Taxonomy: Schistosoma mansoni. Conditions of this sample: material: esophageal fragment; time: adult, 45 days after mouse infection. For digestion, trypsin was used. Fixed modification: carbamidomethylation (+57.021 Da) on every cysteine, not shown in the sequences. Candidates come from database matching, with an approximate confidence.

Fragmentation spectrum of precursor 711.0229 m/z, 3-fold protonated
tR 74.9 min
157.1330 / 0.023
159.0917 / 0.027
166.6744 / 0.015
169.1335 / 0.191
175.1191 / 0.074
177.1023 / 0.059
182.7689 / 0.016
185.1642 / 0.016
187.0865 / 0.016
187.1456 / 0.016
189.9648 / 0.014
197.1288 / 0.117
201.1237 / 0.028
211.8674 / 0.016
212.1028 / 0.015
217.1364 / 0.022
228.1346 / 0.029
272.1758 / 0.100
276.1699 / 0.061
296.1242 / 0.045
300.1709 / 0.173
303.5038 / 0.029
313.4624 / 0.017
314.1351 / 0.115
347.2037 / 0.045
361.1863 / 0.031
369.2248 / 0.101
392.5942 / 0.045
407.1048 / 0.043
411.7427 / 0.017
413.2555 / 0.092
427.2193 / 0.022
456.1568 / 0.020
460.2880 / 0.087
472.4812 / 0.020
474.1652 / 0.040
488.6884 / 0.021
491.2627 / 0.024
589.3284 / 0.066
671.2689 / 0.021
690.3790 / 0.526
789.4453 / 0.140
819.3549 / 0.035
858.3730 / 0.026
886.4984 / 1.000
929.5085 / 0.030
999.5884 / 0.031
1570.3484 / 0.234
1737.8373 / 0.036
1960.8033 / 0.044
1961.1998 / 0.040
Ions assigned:
mz,ion
159.0917,imm(W)
169.1335,PV-28 internal
175.1191,y1
197.1288,PV internal
201.1237,VT internal
272.1758,a2
276.1699,y2
296.1242,PTD-18 internal
300.1709,b2
314.1351,PTD internal
347.2037,y3
407.1048,MDC internal
413.2555,b3
427.2193,PTDI internal
460.2880,y4
474.1652,DCPT internal
589.3284,y5
690.3790,y6
789.4453,y7
819.3549,b6
886.4984,y8
999.5884,y9
Peptide matches:
1. LWLMDCPTDIPVTELATR 99%
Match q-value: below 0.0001; Residues whose order the peaks leave open: L1-W2, M4-C6, P7-D9